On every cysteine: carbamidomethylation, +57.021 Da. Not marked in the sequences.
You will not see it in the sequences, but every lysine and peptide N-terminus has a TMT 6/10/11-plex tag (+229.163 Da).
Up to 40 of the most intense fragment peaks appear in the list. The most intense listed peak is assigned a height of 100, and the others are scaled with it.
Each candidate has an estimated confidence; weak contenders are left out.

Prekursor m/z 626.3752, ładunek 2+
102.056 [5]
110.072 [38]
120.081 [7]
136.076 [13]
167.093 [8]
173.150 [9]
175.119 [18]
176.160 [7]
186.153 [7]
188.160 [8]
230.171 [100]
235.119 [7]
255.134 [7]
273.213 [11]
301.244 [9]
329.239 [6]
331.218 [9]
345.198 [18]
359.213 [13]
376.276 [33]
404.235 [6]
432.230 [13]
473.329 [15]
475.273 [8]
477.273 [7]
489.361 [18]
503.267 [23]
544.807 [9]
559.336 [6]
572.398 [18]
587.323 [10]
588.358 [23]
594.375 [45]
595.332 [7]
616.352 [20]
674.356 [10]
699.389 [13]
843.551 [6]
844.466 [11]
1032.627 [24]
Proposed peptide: SGELM[Oxidation]IK
Estimated probability: 0.98
Modifications: oxidation on M5
Precursor error: +3.9 ppm
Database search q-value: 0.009
Species: Mus musculus
Measured neutral mass: 1250.736 Da
Order not fixed by the main ion series: S1-E3
Annotated peaks: 102.056 = Imm-E, 230.171 = intact tag, 376.276 = y_1, 475.273 = a_3, 489.361 = y_2, 503.267 = b_3, 572.398 = y_3-CH4SO, 588.358 = a_4, 594.375 = parent-CH4SO++, 616.352 = b_4, 699.389 = b_5-CH4SO

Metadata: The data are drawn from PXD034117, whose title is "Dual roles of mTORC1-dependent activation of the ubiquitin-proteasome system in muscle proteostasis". The sample was taken from Mus musculus. Sample details: material: skeletal muscle. The sample was digested using trypsin. Acquisition instrument: Q Exactive HF.